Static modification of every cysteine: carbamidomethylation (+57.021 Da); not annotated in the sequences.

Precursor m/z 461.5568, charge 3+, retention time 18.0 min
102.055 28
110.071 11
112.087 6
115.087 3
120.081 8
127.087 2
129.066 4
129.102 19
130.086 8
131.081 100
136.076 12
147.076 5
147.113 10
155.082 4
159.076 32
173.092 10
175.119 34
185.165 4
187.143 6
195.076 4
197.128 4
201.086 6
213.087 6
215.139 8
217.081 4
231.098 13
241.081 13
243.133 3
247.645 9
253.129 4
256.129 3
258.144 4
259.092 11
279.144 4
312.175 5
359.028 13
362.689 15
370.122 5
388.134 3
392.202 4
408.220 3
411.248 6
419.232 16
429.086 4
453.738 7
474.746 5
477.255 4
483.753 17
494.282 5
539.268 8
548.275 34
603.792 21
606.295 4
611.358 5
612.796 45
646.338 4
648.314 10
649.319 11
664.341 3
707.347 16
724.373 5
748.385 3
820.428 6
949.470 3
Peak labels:
y1 +R	175.12
y3 +YR	494.28
y3 2+	247.65
y5 +TE	724.37
y5 2+	362.69
y6 2+ +I	419.23
y7 2+ +E	483.75
y8 2+ +E	548.28
y9 2+ +Q(deam)	612.80
y10 2+ +A	648.31
b2 +SA	159.08
y3-NH3	477.26
y4-NH3	606.30
y5-NH3	707.35
y6-NH3	820.43
y7-NH3	949.47
y7-H2O 2+	474.75
y8-H2O 2+	539.27
y9-H2O 2+	603.79
a2	131.08
internal AQ(deam)-CO	173.09
internal IT-CO	187.14
internal IT-H2O	197.13
internal AQ(deam)	201.09
internal TE-H2O	213.09
internal IT	215.14
internal TE	231.10
internal Q(deam)E-H2O	241.08
internal EI	243.13
internal Q(deam)E	259.09
internal Q(deam)EE-H2O	370.12
internal Q(deam)EE	388.13
imm(E)	102.06
imm(R-NH3)	112.09
imm(Y)	136.08
Match: SAQ(deam)EEITEYRR (99%)
Modified residues: deamidation on Q3
Formula: C57H91N17O23
Calculated monoisotopic mass: 1381.6474 Da
Precursor error: +0.9 ppm
Matched intensity: 75%
Protein: Neurofilament heavy polypeptide (NEFH, P12036)
Organism: Homo sapiens
Observed mass: 1381.649 Da

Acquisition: The analysed material came from Homo sapiens. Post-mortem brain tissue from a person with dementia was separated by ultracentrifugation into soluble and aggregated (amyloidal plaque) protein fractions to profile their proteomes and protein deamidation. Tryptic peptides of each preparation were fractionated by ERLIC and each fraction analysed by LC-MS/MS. Sample details: run type: fraction series; material: post-mortem brain tissue; clinical group: dementia; fraction: ERLIC fraction 06. Cleavage enzyme: trypsin. Peptides were fragmented with HCD.